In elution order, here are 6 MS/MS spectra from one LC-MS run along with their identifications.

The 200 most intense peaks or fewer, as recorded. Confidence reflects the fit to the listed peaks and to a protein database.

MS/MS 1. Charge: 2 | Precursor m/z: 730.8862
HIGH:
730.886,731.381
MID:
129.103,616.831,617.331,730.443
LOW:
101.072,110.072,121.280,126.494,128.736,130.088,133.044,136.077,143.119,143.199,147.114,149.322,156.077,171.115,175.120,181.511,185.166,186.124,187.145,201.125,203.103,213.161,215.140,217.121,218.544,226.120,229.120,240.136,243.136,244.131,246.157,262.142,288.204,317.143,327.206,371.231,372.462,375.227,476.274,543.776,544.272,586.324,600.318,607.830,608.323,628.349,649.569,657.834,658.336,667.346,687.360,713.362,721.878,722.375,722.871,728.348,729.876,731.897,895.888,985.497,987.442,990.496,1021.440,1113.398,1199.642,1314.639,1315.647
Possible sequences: {"LDLRDDKETIDK": "98%"}
Matched intensity: 78%; Measured neutral mass: 1459.758 Da
Assignments: 731.381: prec++ M+1 | 730.886: prec++ | 616.831: y10++ | 617.331: y10++ M+1 | 129.103: y1-H2O | 147.114: y1 | 262.142: y2 | 722.375: prec-NH3++ | 657.834: b11++ | 130.088: y1-NH3 | 721.878: prec-H2O++ | 608.323: y10-NH3++ | 201.125: a2 | 658.336: b11++ M+1 | 728.348: b6 | 607.830: y10-H2O++ | 476.274: y4 | 543.776: b9++ | 1315.647: b11 M+1 | 375.227: y3 | 1199.642: b10 | 1314.639: b11 | 544.272: b9++ M+1 | 985.497: b8 | 244.131: y2-H2O | 722.871: prec-NH3++ M+1 | 600.318: b10++ | 215.140: int. TI | 229.120: b2 | 187.145: int. TI-CO

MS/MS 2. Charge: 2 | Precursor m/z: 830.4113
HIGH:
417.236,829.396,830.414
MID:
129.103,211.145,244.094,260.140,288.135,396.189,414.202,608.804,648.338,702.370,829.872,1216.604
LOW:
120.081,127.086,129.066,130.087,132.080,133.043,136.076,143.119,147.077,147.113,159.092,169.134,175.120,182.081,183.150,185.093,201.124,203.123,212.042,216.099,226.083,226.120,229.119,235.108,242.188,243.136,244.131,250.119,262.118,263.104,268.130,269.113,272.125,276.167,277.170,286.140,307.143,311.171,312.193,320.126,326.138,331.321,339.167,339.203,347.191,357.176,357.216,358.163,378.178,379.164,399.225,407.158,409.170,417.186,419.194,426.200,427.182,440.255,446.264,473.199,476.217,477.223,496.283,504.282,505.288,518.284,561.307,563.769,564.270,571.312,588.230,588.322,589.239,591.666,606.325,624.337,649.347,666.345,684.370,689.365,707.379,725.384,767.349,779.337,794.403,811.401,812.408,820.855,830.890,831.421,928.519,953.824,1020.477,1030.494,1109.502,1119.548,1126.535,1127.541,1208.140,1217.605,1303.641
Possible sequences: {"ENLSPVC[Carbamidomethyl]SVNNPTTK": "99%"}
Matched intensity: 18%; Measured neutral mass: 1658.808 Da
Assignments: 129.103: y1-H2O | 1216.604: y11 | 244.094: b2 | 608.804: y11++ | 1217.605: y11 M+1 | 357.176: b3 | 147.113: y1 | 1020.477: y9 | 226.083: b2-H2O | 446.264: y4 | 1303.641: y12 | 339.167: b3-H2O | 130.087: y1-NH3 | 427.182: b4-NH3 | 1119.548: y10 | 216.099: a2 | 426.200: b4-H2O | 133.043: Imm-C(cam)

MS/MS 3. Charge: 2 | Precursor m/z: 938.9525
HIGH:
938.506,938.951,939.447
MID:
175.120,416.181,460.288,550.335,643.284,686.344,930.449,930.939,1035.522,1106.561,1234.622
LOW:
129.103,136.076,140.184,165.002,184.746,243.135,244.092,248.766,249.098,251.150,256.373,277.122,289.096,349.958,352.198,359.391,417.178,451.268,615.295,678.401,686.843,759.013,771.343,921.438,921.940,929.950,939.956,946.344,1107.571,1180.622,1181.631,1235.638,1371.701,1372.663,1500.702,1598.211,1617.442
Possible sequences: {"AGTFEHQANQFADTAIR": "90%"}
Matched intensity: 59%; Measured neutral mass: 1875.890 Da
Assignments: 939.447: prec++ M+1 | 938.951: prec++ | 1106.561: y10 | 1234.622: y11 | 460.288: y4 | 643.284: b6 | 175.120: y1 | 1035.522: y9 | 686.344: y12++ | 771.343: b7 | 929.950: prec-H2O++ | 1107.571: y10 M+1 | 939.956: prec++ M+2 | 686.843: y12++ M+1

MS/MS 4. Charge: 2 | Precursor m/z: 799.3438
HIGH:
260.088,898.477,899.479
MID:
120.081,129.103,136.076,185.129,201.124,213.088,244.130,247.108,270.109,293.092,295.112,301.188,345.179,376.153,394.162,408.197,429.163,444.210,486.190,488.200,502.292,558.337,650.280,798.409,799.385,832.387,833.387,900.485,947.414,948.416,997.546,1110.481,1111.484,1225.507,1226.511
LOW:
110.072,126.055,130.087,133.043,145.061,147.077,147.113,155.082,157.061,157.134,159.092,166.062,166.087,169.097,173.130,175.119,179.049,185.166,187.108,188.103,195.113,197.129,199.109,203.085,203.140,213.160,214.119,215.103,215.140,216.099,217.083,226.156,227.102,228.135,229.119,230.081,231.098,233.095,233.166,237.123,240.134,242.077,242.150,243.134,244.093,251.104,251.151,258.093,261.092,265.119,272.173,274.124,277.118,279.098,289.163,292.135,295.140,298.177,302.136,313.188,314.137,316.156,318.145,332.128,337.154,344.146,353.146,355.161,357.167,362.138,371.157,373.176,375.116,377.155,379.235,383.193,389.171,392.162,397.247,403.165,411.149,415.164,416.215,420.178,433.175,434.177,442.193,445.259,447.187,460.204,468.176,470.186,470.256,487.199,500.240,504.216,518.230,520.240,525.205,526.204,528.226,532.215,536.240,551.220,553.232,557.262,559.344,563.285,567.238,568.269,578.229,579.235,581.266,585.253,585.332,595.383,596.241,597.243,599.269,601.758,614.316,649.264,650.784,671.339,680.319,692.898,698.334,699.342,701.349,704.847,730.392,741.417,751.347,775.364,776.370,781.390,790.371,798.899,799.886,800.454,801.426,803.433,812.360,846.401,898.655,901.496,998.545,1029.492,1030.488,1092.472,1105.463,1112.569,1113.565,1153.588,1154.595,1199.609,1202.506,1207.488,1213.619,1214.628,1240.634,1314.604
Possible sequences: {"SGDIDYDGPDFDGPK": "99%"}
Matched intensity: 31%; Measured neutral mass: 1596.673 Da
Assignments: 260.088: b3 | 832.387: y8 | 1225.507: y11 | 947.414: y9 | 136.076: Imm-Y | 301.188: y3 | 1226.511: y11 M+1 | 1110.481: y10 | 129.103: y1-H2O | 345.179: a4 | 833.387: y8 M+1 | 948.416: y9 M+1 | 120.081: Imm-F | 1111.484: y10 M+1 | 488.200: b5 | 270.109: int. DGP | 145.061: b2 | 775.364: y7 | 226.156: y2-H2O | 433.175: int. YDGP | 261.092: b3 M+1 | 355.161: b4-H2O | 373.176: b4 | 563.285: y5 | 416.215: y4 | 1207.488: y11-H2O | 776.370: y7 M+1 | 147.113: y1 | 470.186: b5-H2O | 242.077: b3-H2O | 344.146: int. DID | 460.204: a5 | 1092.472: y10-H2O | 130.087: y1-NH3

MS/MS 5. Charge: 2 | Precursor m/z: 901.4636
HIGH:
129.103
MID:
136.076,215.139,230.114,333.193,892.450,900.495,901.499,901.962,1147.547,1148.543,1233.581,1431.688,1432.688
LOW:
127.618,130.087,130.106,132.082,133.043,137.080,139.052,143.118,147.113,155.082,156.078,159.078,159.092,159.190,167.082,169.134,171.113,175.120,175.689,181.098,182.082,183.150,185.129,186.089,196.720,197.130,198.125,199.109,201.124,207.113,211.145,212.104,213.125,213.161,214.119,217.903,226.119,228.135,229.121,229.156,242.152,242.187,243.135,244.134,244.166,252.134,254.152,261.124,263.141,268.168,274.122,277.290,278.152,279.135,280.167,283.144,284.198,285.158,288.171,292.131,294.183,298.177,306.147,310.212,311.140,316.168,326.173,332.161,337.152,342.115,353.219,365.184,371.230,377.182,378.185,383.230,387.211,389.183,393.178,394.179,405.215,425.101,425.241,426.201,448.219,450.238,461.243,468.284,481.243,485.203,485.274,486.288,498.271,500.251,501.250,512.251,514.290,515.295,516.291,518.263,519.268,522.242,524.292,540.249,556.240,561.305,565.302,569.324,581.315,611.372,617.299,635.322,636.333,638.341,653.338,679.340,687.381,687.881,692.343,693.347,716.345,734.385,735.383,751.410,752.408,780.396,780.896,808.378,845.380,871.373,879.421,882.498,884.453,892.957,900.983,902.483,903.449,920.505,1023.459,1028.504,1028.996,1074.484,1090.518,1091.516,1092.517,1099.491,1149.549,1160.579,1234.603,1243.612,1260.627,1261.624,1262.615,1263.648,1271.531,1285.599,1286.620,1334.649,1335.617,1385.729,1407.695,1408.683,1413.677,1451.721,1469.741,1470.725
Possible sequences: {"ELKPTPLSEMDIDWK": "99%"}
Matched intensity: 37%; Measured neutral mass: 1800.913 Da
Assignments: 129.103: y1-H2O | 1431.688: y12 | 1432.688: y12 M+1 | 333.193: y2 | 1233.581: y10 | 215.139: a2 | 892.450: prec-H2O++ | 892.957: prec-H2O++ M+1 | 159.092: Imm-W | 147.113: y1 | 780.396: y13++ | 298.177: int. PLS | 130.106: y1-H2O M+1 | 371.230: b3 | 1469.741: b13 | 130.087: y1-NH3 | 561.305: y4 | 448.219: y3 | 425.241: b8-NH3++ | 1413.677: y12-H2O | 1451.721: b13-H2O | 243.135: b2 | 353.219: b3-H2O | 569.324: b5 | 498.271: b9++ | 617.299: y10++ | 780.896: y13++ M+1 | 316.168: y2-NH3 | 1334.649: y11 | 468.284: b4 | 716.345: y12++ | 1023.459: y8 | 280.167: int. PLS-H2O

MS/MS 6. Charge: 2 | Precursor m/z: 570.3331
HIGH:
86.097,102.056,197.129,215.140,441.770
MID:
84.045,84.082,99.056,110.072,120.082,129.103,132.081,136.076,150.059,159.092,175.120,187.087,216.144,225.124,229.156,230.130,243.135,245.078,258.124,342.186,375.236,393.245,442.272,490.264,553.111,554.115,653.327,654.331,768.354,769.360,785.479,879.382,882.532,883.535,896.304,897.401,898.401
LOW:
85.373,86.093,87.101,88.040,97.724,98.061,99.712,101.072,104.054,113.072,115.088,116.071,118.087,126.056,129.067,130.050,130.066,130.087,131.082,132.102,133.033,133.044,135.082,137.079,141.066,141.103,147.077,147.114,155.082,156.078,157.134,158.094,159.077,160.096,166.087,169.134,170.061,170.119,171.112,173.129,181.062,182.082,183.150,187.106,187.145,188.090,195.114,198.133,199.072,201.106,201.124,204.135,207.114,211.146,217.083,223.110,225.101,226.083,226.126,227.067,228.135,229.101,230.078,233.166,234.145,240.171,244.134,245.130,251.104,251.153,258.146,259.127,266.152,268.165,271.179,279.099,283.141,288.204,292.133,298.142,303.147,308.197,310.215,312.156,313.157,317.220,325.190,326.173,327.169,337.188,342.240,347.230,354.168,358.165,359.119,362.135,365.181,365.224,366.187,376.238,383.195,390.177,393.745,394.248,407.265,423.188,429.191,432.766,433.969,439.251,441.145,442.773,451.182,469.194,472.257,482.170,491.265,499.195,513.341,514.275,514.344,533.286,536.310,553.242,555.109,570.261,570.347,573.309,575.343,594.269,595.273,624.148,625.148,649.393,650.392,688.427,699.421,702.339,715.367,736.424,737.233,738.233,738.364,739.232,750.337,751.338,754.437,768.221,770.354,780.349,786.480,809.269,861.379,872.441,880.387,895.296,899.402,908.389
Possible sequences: {"AWPPLVELSK": "90%"}
Matched intensity: 31%; Measured neutral mass: 1138.652 Da
Assignments: 86.097: Imm-L/I | 441.770: y8++ | 102.056: Imm-E | 882.532: y8 | 442.272: y8++ M+1 | 84.045: Imm-E-H2O | 785.479: y7 | 258.124: b2 | 159.092: Imm-W | 230.130: a2 | 883.535: y8 M+1 | 393.245: y7++ | 129.103: y1-H2O | 84.082: Imm-K-NH3 | 786.480: y7 M+1 | 147.114: y1 | 536.310: int. PPLVE | 393.745: y7++ M+1 | 87.101: Imm-L/I M+1 | 575.343: y5 | 347.230: y3 | 649.393: int. PPLVEL | 407.265: int. PPLV | 234.145: y2 | 130.087: y1-NH3 | 442.773: y8++ M+2 | 688.427: y6 | 160.096: Imm-W M+1 | 310.215: int. PLV | 432.766: y8-H2O++ | 650.392: int. PPLVEL M+1 | 308.197: int. PPL | 394.248: y7++ M+2 | 259.127: b2 M+1

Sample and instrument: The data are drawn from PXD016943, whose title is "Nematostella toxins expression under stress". The sample under study is from Nematostella vectensis. Three female polyps per tube frozen in liquid nitrogen, lysed in 8 M urea/400 mM ammonium bicarbonate, centrifuged, BCA assay; 10 µg protein analysed by LC-MS/MS on Q Exactive Plus, label-free quantification, technical triplicates. Experimental condition: material: whole polyps (3 females pooled); strain: North Carolina population; treatment: control (20 °C, normal conditions). The peptides come from proteins digested with trypsin. Tandem mass spectra were obtained by HCD.